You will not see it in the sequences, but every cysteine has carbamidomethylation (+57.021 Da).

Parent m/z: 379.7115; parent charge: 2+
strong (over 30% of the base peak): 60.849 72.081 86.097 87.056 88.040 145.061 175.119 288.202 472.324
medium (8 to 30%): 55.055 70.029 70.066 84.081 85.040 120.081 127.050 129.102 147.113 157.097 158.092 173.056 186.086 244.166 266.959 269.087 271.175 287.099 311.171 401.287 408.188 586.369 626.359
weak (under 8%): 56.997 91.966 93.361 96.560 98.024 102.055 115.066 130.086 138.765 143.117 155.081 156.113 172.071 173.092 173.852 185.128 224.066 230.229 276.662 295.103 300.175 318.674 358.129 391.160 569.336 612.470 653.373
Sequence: DGNAILR
Posterior probability: 98%
Calculated mass: 757.4083 Da
Error: +0.3 ppm
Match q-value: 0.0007
Protein match: T-complex protein 1 subunit gamma (Cct3, P80318)
Species: Mus musculus
Precursor neutral mass: 757.408 Da
Peptide ends: one end was not made by the enzyme
Stretches of unproven order: D1-G2
Ions assigned: 175.119 is y1; 288.202 is y2; 401.287 is y3; 472.324 is y4; 586.369 is y5; 173.056 is b2; 287.099 is b3; 158.092 is y1-17; 271.175 is y2-17; 569.336 is y5-17; 626.359 is y6-17; 269.087 is b3-18; 88.040 is a1; 145.061 is a2; 172.071 is int. GN; 185.128 is int. AI; 186.086 is int. NA; 86.097 is immonium L/I; 87.056 is immonium N

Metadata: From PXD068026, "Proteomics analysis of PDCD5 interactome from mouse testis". Sample species: Mus musculus. PDCD5 immunoprecipitation from testis; SDS-PAGE, in-gel reduction, alkylation and trypsin digestion; C18 StageTip cleanup; nano-LC on 25 cm C18 column, 30 min gradient; Q Exactive Plus, HCD, data-dependent acquisition. Sample details: material: testis; genotype: wild type; extract: PDCD5 immunoprecipitate. Protease: trypsin. Measurements were performed with Q Exactive Plus as the instrument. Peaks come from MaxQuant's processed lists, in which most multiply charged fragments are given as 1+.